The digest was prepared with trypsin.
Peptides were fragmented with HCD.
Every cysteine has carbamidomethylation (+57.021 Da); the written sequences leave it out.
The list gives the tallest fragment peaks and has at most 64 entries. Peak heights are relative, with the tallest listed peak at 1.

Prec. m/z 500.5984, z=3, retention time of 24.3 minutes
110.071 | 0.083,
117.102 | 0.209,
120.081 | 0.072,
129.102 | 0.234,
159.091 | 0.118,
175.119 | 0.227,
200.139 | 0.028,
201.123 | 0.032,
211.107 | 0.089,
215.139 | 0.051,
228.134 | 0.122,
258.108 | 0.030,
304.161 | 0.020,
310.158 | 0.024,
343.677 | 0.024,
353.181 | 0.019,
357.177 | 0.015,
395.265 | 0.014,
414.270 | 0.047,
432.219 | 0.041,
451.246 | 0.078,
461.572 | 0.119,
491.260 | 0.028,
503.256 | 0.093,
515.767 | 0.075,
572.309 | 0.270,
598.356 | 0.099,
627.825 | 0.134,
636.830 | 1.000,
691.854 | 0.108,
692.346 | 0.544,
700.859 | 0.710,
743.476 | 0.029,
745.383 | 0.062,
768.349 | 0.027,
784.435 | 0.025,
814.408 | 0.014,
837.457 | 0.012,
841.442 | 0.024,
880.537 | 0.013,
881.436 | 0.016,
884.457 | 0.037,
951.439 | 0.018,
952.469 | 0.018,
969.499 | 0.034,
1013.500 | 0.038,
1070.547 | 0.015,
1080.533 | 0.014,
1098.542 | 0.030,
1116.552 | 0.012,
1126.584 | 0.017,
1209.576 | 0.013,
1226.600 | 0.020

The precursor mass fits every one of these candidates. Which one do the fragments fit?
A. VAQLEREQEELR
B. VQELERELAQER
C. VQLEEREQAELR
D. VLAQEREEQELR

Final answer: B, VQELERELAQER. Number of matched b and y ions: 2 for A, 12 for B, 8 for C and 2 for D.

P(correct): 99%
Peak assignments: 175.12: y1, 200.14: a2, 211.11: b2-17, 228.13: b2, 258.11: internal QE, 304.16: y2, 357.18: b3, 432.22: y3, 451.25: y7^2, 503.26: y4, 515.77: y8^2, 572.31: y9^2, 627.83: y10-18^2, 636.83: y10^2, 691.85: y11-18^2, 692.35: y11-17^2, 700.86: y11^2, 745.38: y6, 1013.50: y8-17, 1126.58: y9-17